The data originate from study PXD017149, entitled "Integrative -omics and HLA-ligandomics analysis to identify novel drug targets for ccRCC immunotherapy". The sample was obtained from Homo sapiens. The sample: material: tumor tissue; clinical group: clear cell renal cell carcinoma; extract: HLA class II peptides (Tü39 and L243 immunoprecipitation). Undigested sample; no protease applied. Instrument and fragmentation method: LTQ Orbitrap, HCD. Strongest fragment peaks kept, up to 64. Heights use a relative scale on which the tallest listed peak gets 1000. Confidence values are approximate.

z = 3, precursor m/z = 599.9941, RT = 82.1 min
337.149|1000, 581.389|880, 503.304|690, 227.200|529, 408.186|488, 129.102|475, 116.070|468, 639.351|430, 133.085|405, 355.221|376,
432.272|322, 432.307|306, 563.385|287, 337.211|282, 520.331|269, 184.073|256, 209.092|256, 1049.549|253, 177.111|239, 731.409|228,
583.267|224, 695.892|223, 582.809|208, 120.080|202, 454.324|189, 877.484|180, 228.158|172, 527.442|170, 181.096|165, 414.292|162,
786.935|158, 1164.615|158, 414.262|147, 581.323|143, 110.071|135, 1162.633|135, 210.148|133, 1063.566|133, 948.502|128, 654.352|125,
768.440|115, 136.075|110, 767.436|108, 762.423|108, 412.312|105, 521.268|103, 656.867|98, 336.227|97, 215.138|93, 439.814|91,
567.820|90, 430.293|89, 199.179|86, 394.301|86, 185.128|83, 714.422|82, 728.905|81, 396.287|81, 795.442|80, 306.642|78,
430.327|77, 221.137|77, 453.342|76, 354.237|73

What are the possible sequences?
(pyro)-QPQAIITWYKRGGSLP
P(correct): 99%

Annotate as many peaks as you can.
116.070: y1 | 136.075: Imm-Y | 181.096: a2 | 209.092: b2 | 337.149: b3 | 408.186: b4 | 521.268: b5 | 582.809: y10++ | 639.351: y11++ | 695.892: y12++ | 714.422: y7 | 731.409: y13++ | 795.442: y14++ | 877.484: y8 | 1063.566: y9 | 1164.615: y10

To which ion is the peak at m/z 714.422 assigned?
The signal at m/z 714.422 corresponds to y7, namely the last 7 residues (KRGGSLP), charge 1+.

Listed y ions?
y1, y7, y8, y9, y10, y11, y12, y13 and y14.

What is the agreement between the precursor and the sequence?
Calculated m/z: 599.9931; error: +1.7 ppm.

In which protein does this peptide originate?
Basement membrane-specific heparan sulfate proteoglycan core protein (HSPG2, P98160), residues 2656 to 2671.